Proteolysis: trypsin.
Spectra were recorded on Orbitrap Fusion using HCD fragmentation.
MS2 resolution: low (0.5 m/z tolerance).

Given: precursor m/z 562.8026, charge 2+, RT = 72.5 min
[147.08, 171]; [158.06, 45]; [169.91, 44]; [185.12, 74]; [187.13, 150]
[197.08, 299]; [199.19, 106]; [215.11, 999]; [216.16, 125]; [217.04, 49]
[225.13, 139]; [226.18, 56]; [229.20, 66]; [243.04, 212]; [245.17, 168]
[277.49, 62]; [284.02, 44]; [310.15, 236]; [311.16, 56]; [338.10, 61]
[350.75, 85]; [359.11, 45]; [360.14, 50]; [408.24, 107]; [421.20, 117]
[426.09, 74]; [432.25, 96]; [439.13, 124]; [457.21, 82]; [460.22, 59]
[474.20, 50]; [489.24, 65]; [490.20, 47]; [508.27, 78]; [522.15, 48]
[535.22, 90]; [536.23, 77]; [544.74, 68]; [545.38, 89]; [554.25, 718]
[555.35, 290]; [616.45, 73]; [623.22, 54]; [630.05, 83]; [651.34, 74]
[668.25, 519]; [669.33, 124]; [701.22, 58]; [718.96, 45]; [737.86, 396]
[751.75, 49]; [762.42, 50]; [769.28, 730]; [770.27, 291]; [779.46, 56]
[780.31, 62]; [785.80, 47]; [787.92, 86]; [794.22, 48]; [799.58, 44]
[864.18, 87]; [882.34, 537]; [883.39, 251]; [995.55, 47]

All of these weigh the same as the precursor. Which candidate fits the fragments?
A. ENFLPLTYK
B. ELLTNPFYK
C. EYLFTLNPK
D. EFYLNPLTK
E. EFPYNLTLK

Final answer: B, ELLTNPFYK.

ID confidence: confident, 99%
Ion assignments:
147.08 y1+
215.11 a2+
225.13 b2-H2O+
243.04 b2+
310.15 y2+
338.10 b3-H2O+
439.13 b4-H2O+ or y3-H2O+
457.21 b4+ or y3+
554.25 y4+
555.35 y4+ 13C
668.25 y5+
669.33 y5+ 13C
769.28 y6+
770.27 y6+ 13C
882.34 y7+
883.39 y7+ 13C
995.55 y8+